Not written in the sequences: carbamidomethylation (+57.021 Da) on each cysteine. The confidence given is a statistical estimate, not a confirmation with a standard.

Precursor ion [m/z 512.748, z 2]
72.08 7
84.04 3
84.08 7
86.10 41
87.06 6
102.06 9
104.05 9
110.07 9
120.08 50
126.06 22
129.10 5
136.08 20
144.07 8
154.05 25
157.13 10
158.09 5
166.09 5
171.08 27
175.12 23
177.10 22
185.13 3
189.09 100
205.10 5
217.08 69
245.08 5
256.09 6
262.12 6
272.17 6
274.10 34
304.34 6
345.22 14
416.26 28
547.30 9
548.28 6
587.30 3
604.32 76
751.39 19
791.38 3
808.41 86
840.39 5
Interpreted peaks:
175.12	y1+
345.22	y3+
416.26	y4+
547.30	y5+
604.32	y6+
751.39	y7+
808.41	y8+
217.08	b2+
274.10	b3+
158.09	y1-NH3+
587.30	y6-NH3+
791.38	y8-NH3+
256.09	b3-H2O+
189.09	a2+
177.10	internal-GF-CO
205.10	internal-GF
262.12	internal-GFG
84.04	immonium E-H2O
86.10	immonium L/I
102.06	immonium E
104.05	immonium M
120.08	immonium F
ID: SEGFGMAGLR
Est. probability: 0.99
PTMs: none
Calculated mass: 1023.4808 Da
Share of listed intensity explained: 77%
Order taken from the database: S1-E2, G8-L9

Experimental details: The protein sample was treated with trypsin for digestion. Acquisition instrument: Q Exactive.